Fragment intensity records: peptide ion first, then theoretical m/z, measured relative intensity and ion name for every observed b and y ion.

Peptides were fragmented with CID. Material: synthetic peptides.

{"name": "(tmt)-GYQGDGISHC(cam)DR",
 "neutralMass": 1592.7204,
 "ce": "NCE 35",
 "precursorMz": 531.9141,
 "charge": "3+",
 "x": [175.119, 290.146, 294.121, 337.637, 394.179, 422.690, 450.177, 480.204, 508.714, 572.783, 578.314, 587.235, 635.335, 674.267, 710.312, 750.362, 807.383, 920.468],
 "ab": [20, 10, 10, 40, 10, 100, 60, 20, 20, 10, 20, 40, 10, 90, 50, 60, 50, 20],
 "label": ["y1", "y2", "y4++", "y5++", "y6++", "y7++", "y3", "y8++", "y9++", "b9++", "b3", "y4", "b4", "y5", "b11++", "b5", "b6", "b7"]}

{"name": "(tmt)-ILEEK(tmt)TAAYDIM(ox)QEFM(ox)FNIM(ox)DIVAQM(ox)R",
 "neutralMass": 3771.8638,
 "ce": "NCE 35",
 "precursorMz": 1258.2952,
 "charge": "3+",
 "x": [450.213, 521.250, 585.381, 620.318, 622.387, 657.905, 714.424, 733.403, 739.437, 796.950, 848.429, 853.492, 927.010, 991.039, 995.465, 1055.561, 1071.681, 1090.996, 1108.549, 1129.095, 1172.729, 1202.613, 1222.592, 1230.041, 1243.766, 1276.147, 1301.078, 1314.803, 1333.168, 1369.660, 1389.710, 1463.228, 1477.867, 1516.696, 1520.742, 1530.231, 1577.284, 1592.894, 1594.752, 1626.818, 1659.274, 1662.336, 1663.764, 1705.978, 1715.816, 1726.366, 1792.807, 1799.883, 1853.013],
 "ab": [8, 24, 4, 20, 8, 8, 4, 16, 8, 64, 12, 20, 16, 8, 16, 48, 4, 4, 12, 24, 4, 40, 32, 8, 8, 12, 24, 12, 28, 20, 48, 16, 12, 16, 44, 4, 56, 12, 60, 100, 4, 44, 20, 16, 8, 12, 8, 16, 8],
 "label": ["y3", "y4", "b3", "y5", "b7++", "b8++", "b4", "y6", "b9++", "b10++", "y7", "b11++", "b12++", "b13++", "y8", "b14++", "b5", "y17++", "y9", "b15++", "b6", "b16++", "y10", "y19++", "b7", "b17++", "y21++", "b8", "b18++", "y11", "b19++", "b20++", "b9", "y12", "b21++", "y23++", "b22++", "b10", "y24++", "b23++", "y25++", "b24++", "y13", "b11", "y26++", "b25++", "y14", "b26++", "b12"]}

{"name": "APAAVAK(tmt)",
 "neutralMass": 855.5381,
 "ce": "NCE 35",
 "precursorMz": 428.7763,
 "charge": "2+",
 "x": [169.097, 240.134, 309.213, 311.171, 344.731, 376.276, 393.258, 410.240, 447.313, 481.277, 546.381, 617.418, 688.456],
 "ab": [4, 9, 2, 16, 2, 34, 15, 100, 75, 13, 26, 9, 7],
 "label": ["b2", "b3", "y4++", "b4", "y5++", "y1", "y6++", "b5", "y2", "b6", "y3", "y4", "y5"]}

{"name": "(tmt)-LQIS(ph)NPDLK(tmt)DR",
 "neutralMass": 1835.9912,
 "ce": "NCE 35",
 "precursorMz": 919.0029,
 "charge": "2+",
 "x": [343.254, 471.313, 486.787, 584.397, 647.404, 747.879, 751.395, 760.488, 774.434, 831.947, 865.438, 875.515, 962.491, 972.568, 1077.518, 1086.610, 1190.602, 1253.609, 1366.693, 1547.860, 1662.887],
 "ab": [8, 16, 2, 19, 7, 5, 3, 100, 13, 27, 21, 19, 2, 34, 36, 36, 4, 6, 2, 3, 26],
 "label": ["b1", "b2", "y6++", "b3", "y3", "y10++", "b4", "y4", "b9++", "b10++", "b5", "y5", "b6", "y6", "b7", "y7", "b8", "y8", "y9", "b9", "b10"]}

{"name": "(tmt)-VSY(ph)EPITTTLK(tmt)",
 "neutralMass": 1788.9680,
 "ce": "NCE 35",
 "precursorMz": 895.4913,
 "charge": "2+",
 "x": [329.239, 376.276, 416.271, 489.360, 590.407, 659.300, 691.455, 731.376, 788.343, 792.503, 885.396, 905.587, 998.480, 1002.640, 1099.527, 1131.682, 1200.575, 1301.623, 1374.712, 1414.707, 1461.744],
 "ab": [27, 39, 9, 20, 26, 8, 29, 1, 80, 69, 4, 4, 56, 100, 3, 17, 2, 1, 7, 5, 38],
 "label": ["b1", "y1", "b2", "y2", "y3", "b3", "y4", "y10++", "b4", "y5", "b5", "y6", "b6", "y7", "b7", "y8", "b8", "b9", "y9", "b10", "y10"]}

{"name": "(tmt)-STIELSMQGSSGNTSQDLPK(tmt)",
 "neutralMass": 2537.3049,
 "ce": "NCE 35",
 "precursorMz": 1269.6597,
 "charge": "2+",
 "x": [376.276, 418.250, 473.328, 531.334, 586.413, 660.377, 681.857, 701.440, 773.461, 774.397, 829.498, 860.493, 883.433, 916.530, 939.975, 991.533, 1004.496, 1017.578, 1061.038, 1111.562, 1119.592, 1131.621, 1176.613, 1188.642, 1275.674, 1350.677, 1362.706, 1407.699, 1419.728, 1521.742, 1547.786, 1622.789, 1678.827, 1709.821, 1765.859, 1837.880, 1878.943, 1952.907],
 "ab": [29, 10, 98, 19, 96, 71, 2, 15, 69, 17, 12, 52, 4, 19, 2, 21, 4, 25, 4, 10, 75, 12, 35, 38, 6, 13, 17, 10, 67, 21, 17, 12, 23, 8, 37, 12, 23, 100],
 "label": ["y1", "b2", "y2", "b3", "y3", "b4", "y11++", "y4", "b5", "y13++", "y5", "b6", "y15++", "y6", "y16++", "b7", "y17++", "y7", "y18++", "y19++", "b8", "y8", "b9", "y9", "y10", "b11", "y11", "b12", "y12", "b13", "y13", "b14", "y14", "b15", "y15", "b16", "y16", "b17"]}

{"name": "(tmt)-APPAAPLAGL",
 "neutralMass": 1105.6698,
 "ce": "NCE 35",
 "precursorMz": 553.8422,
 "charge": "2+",
 "x": [260.160, 301.207, 470.297, 541.334, 566.350, 637.387, 806.477, 847.524, 918.561, 975.582],
 "ab": [5, 5, 79, 7, 9, 100, 7, 12, 4, 2],
 "label": ["y3", "b1", "y5", "y6", "b4", "b5", "y9", "b7", "b8", "b9"]}

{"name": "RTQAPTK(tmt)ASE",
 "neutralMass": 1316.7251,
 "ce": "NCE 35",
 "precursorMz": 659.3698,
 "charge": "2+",
 "x": [258.156, 382.721, 386.215, 431.248, 457.252, 506.809, 530.795, 542.327, 554.305, 581.319, 585.843, 764.435, 861.488, 932.525, 1060.584, 1161.631],
 "ab": [5, 2, 4, 6, 18, 32, 11, 66, 4, 18, 100, 6, 51, 29, 5, 84],
 "label": ["b2", "y5++", "b3", "y6++", "b4", "b7++", "y8++", "b8++", "b5", "y9++", "b9++", "y5", "y6", "y7", "y8", "y9"]}

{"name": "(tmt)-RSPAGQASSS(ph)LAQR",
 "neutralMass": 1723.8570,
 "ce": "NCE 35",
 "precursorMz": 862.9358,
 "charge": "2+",
 "x": [303.178, 374.215, 386.271, 414.684, 449.259, 473.303, 487.299, 492.775, 514.232, 536.291, 570.356, 578.261, 619.790, 626.788, 641.393, 654.297, 670.304, 676.332, 698.415, 711.851, 741.329, 775.880, 826.473, 828.361, 897.510, 899.398, 984.542, 1071.574, 1084.478, 1155.515, 1238.573, 1252.568, 1339.600, 1351.657, 1422.694, 1550.753],
 "ab": [17, 33, 48, 2, 7, 38, 46, 4, 2, 5, 13, 8, 14, 9, 39, 100, 9, 10, 35, 21, 30, 44, 66, 38, 33, 24, 11, 13, 26, 50, 9, 38, 38, 13, 17, 38],
 "label": ["y2", "y3", "b1", "y7++", "b7++", "b2", "y4", "b8++", "y9++", "b9++", "b3", "y11++", "b10++", "y12++", "b4", "y5", "y13++", "b11++", "b5", "b12++", "y6", "b13++", "b6", "y7", "b7", "y8", "b8", "b9", "y10", "y11", "b10", "y12", "y13", "b11", "b12", "b13"]}

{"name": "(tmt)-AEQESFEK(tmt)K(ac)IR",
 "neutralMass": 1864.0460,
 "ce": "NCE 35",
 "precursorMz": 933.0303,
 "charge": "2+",
 "x": [288.203, 301.207, 430.250, 458.309, 546.342, 558.308, 589.858, 654.380, 687.351, 704.380, 718.409, 774.383, 782.930, 789.432, 815.566, 845.974, 921.452, 944.609, 1050.494, 1091.677, 1178.709, 1307.752, 1407.752, 1435.811, 1564.853, 1577.858, 1690.942],
 "ab": [2, 9, 40, 8, 1, 33, 21, 22, 60, 16, 55, 31, 11, 73, 93, 100, 9, 13, 66, 15, 60, 26, 8, 28, 13, 11, 33],
 "label": ["y2", "b1", "b2", "y3", "y6++", "b3", "y7++", "y8++", "b4", "b8++", "y9++", "b5", "y10++", "b9++", "y4", "b10++", "b6", "y5", "b7", "y6", "y7", "y8", "b8", "y9", "y10", "b9", "b10"]}

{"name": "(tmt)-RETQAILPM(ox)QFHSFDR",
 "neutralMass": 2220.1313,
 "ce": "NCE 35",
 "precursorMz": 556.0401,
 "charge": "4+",
 "x": [175.119, 331.156, 372.714, 404.690, 408.232, 437.214, 464.774, 515.314, 521.316, 524.246, 535.933, 542.237, 566.638, 569.843, 590.764, 595.649, 612.630, 643.360, 644.672, 647.306, 661.305, 683.014, 707.390, 780.924, 808.374, 936.432, 1041.625],
 "ab": [10, 15, 10, 5, 10, 10, 20, 5, 90, 45, 100, 10, 10, 5, 15, 5, 5, 30, 10, 5, 70, 50, 35, 15, 15, 5, 10],
 "label": ["y1", "y5++", "b4++", "y6++", "b5++", "y3", "b6++", "b2", "b7++", "y4", "y13+++", "y8++", "b12+++", "b8++", "y9++", "b13+++", "y15+++", "b9++", "b14+++", "y10++", "y5", "b15+++", "b10++", "b11++", "y6", "y7", "b7"]}

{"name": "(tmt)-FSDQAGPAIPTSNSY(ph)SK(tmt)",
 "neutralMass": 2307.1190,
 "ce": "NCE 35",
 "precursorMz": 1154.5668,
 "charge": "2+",
 "x": [376.276, 377.239, 463.308, 464.271, 579.298, 596.776, 706.337, 707.356, 778.393, 793.369, 835.415, 907.412, 932.468, 994.444, 1003.505, 1095.492, 1116.589, 1192.545, 1305.629, 1314.689, 1376.666, 1401.721, 1473.719, 1515.764, 1530.740, 1601.777, 1602.796, 1845.826, 1932.858],
 "ab": [2, 2, 3, 2, 34, 1, 2, 11, 17, 5, 18, 4, 2, 7, 28, 8, 100, 83, 8, 4, 4, 1, 11, 3, 10, 4, 3, 1, 2],
 "label": ["y1", "b1", "y2", "b2", "b3", "y8++", "y3", "b4", "b5", "y4", "b6", "y5", "b7", "y6", "b8", "y7", "b9", "y8", "y9", "b11", "y10", "b12", "y11", "b13", "y12", "y13", "b14", "b15", "b16"]}

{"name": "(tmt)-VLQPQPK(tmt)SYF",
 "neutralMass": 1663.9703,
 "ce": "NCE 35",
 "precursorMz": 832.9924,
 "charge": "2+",
 "x": [329.150, 416.182, 442.323, 548.305, 570.381, 612.335, 625.405, 667.434, 668.877, 750.453, 773.440, 795.493, 870.492, 998.551, 1095.604, 1223.662, 1336.746],
 "ab": [21, 1, 30, 2, 75, 2, 13, 2, 16, 44, 7, 20, 41, 3, 100, 13, 22],
 "label": ["y2", "y3", "b2", "y7++", "b3", "y8++", "b7++", "b4", "y9++", "b9++", "y4", "b5", "y5", "y6", "y7", "y8", "y9"]}

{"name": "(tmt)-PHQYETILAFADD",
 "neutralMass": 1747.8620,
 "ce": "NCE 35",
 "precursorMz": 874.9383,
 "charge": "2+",
 "x": [464.282, 467.177, 493.251, 538.214, 549.793, 592.340, 606.335, 641.853, 651.298, 715.388, 750.906, 755.404, 764.383, 808.420, 865.430, 884.446, 985.494, 1098.578, 1211.662, 1282.699, 1429.768],
 "ab": [2, 7, 19, 4, 35, 7, 73, 100, 14, 15, 12, 4, 9, 34, 5, 4, 5, 22, 20, 21, 1],
 "label": ["b2", "y4", "b6++", "y5", "b7++", "b3", "b8++", "b9++", "y6", "b10++", "b11++", "b4", "y7", "b12++", "y8", "b5", "b6", "b7", "b8", "b9", "b10"]}